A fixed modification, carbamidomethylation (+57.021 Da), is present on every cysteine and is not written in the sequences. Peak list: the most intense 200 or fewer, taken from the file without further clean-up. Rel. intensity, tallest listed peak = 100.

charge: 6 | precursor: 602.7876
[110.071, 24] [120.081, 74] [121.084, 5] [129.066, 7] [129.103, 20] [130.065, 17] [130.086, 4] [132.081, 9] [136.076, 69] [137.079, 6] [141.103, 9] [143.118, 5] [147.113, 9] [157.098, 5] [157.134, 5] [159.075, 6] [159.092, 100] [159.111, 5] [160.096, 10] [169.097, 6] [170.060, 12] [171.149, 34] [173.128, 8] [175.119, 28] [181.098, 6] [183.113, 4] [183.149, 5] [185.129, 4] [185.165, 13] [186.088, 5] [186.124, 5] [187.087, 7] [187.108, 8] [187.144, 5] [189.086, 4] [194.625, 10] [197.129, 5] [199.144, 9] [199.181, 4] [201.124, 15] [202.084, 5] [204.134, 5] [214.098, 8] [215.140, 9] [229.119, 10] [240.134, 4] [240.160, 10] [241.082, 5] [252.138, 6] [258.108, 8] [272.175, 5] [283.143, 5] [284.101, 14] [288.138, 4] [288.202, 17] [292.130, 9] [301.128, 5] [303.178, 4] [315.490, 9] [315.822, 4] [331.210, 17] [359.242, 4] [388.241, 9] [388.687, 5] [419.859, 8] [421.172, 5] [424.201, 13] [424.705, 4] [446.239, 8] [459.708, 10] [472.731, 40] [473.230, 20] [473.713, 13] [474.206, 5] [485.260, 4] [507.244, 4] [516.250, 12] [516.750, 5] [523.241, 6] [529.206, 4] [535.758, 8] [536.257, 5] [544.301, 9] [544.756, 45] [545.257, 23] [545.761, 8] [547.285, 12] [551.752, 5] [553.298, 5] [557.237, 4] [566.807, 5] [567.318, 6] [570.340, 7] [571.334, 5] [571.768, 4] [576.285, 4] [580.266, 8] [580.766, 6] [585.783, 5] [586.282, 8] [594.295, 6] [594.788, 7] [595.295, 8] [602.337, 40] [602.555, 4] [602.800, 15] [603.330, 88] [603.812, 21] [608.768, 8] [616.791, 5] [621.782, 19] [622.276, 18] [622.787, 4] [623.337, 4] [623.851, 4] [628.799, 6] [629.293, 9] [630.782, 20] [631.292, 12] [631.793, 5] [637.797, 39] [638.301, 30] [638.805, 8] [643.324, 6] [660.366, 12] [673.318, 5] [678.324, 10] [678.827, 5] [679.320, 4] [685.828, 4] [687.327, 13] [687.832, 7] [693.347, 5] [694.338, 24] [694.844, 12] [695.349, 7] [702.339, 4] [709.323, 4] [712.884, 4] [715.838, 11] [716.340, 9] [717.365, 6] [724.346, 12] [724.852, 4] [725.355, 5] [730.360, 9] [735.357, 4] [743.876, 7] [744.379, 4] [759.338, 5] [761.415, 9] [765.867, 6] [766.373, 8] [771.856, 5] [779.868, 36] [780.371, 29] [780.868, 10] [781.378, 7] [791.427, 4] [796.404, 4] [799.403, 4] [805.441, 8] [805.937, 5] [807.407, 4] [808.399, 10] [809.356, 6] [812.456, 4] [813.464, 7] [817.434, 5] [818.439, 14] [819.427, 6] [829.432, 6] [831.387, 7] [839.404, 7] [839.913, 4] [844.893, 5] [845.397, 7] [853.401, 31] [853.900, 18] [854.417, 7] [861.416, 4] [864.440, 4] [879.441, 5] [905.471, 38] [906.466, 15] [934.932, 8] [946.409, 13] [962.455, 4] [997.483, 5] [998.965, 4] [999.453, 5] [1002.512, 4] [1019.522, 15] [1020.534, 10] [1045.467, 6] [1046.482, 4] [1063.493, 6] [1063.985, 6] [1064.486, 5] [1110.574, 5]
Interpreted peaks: y1 175.119, y3 388.241, y3(2+) 194.625, y3(3+) 130.086, y4(2+) 252.138, y7(2+) 388.687, y8(2+) 424.201, y8(3+) 283.143, y9(2+) 472.731, y9(3+) 315.490, y10(2+) 516.250, y11(2+) 544.756, y12(2+) 637.797, y13(2+) 694.338, y14(2+) 743.876, y15(2+) 808.399, b7 809.356, b8 946.409, b8(2+) 473.713, b9 1045.467, b9(2+) 523.241, b10(2+) 551.752, b11(2+) 580.266, b12(2+) 630.782, b13(2+) 687.327, b14(2+) 715.838, b15(2+) 779.868, b16(2+) 853.401, b17(2+) 934.932, b18(2+) 998.965, b19(2+) 1063.493, b19(3+) 709.323, y4-18 485.260, y7-17 759.338, y10-18(2+) 507.244, y11-18(2+) 535.758, y12-18(2+) 628.799, y12-17(2+) 629.293, y13-17(2+) 685.828, y14-17(2+) 735.357, y15-18(2+) 799.403, b12-18(2+) 621.782, b13-18(2+) 678.324, b16-17(2+) 844.893, a2 189.086, internal VG-28 129.103, internal PA-28 141.103, internal VG 157.098, internal GT 159.075, internal PA 169.097, internal GQ 186.088, internal TL-28 187.144, internal TL-18 197.129, internal EV-28 201.124, internal TL 215.140, internal EV 229.119, internal PAA 240.134, internal QE 258.108, internal YQ 292.130, internal YQE 421.172, internal LGQF 446.239, immonium H 110.071, immonium F 120.081, immonium Y 136.076, immonium W 159.092, immonium F iso1 121.084, immonium Y iso1 137.079, immonium W iso1 160.096, y9(3+) iso1 315.822, y8(2+) iso1 424.705, y9(2+) iso1 473.230, y10(2+) iso1 516.750, y11-18(2+) iso1 536.257, y11(2+) iso1 545.257, y11(2+) iso2 545.761, b11(2+) iso1 580.766, y12(2+) iso1 638.301, y12(2+) iso2 638.805, b13-18(2+) iso1 678.827, b13(2+) iso1 687.832, y13(2+) iso1 694.844, y13(2+) iso2 695.349, b14(2+) iso1 716.340, y14(2+) iso1 744.379, b15(2+) iso1 780.371, b15(2+) iso2 780.868, b16-17(2+) iso1 845.397, b16(2+) iso1 853.900
Likeliest peptide: DTDRFSSHVGGTLGQFYQEVLWGSPAASDDGRR
ID confidence: confident
Modifications: none
Elemental formula: C156H231N47O53
Precursor mass error: -0.2 ppm
Bonds covered: 23 of 32
Protein match: Inter-alpha-trypsin inhibitor heavy chain H4 (ITIH4, Q14624)
Location: 863-895
Protein's organism: Homo sapiens
Observed mass: 3610.682 Da
Stretches of unproven order: D1-S7, A27-D29, G31-R32

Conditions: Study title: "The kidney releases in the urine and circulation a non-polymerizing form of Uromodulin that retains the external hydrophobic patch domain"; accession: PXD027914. The sample was prepared from Homo sapiens. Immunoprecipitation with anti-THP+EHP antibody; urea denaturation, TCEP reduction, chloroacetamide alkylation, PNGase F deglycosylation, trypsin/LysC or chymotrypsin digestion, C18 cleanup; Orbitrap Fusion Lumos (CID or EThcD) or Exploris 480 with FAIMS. Proteins were subjected to digestion with trypsin. The experiment used HCD for fragmentation.